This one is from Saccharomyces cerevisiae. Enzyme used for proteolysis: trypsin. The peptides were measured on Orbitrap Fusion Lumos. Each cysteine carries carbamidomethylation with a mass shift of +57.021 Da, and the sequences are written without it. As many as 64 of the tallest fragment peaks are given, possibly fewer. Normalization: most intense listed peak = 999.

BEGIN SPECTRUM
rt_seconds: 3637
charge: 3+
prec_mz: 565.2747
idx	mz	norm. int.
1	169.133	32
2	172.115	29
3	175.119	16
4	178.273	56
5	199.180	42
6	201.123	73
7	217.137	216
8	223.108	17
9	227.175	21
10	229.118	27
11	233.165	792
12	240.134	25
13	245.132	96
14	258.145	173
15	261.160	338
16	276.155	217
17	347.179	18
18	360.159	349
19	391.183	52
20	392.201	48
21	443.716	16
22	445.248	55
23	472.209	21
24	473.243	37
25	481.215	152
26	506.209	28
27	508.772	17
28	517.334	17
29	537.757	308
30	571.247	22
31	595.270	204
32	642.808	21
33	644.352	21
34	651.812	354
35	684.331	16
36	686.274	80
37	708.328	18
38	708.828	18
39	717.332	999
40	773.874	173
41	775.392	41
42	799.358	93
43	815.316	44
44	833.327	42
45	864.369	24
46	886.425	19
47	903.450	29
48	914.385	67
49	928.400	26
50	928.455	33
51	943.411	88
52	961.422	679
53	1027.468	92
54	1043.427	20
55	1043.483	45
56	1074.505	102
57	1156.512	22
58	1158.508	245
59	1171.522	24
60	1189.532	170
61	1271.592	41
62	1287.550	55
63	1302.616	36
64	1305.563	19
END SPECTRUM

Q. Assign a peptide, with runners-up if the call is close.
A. FLMLDIPSRDDDEK
Certainty: confident, 99%
Could also be: none found

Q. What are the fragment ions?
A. 201.123 = int(LD-CO), 217.137 = int(LM-CO), 229.118 = int(LD), 233.165 = a(2), 245.132 = int(LM), 258.145 = y(2)-H2O, 261.160 = b(2), 276.155 = y(2), 360.159 = int(MLD), 391.183 = y(3), 392.201 = b(3), 472.209 = y(8)-H2O(2+), 473.243 = int(LMLD), 481.215 = y(8)(2+), 506.209 = y(4), 537.757 = y(9)(2+), 571.247 = int(PSRDD), 595.270 = y(10)(2+), 642.808 = y(11)-H2O(2+), 651.812 = y(11)(2+), 686.274 = int(PSRDDD), 708.328 = y(12)-H2O(2+), 708.828 = y(12)-H2O(2+) isotope, 717.332 = y(12)(2+), 773.874 = y(13)(2+), 864.369 = y(7), 943.411 = y(8)-H2O, 961.422 = y(8), 1074.505 = y(9), 1171.522 = y(10)-H2O, 1189.532 = y(10), 1302.616 = y(11)

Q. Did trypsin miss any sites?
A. The peptide has 1, after R9.

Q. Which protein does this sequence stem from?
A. DNA replication licensing factor MCM7 (MCM7, P38132), residues 598 to 611.

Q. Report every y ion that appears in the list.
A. y2, y3, y4, y7, y8, y9, y10, y11, y12 and y13.

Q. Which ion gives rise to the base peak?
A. The peak at m/z 717.332 belongs to y(12)(2+), i.e. the last 12 residues (MLDIPSRDDDEK), charge 2+.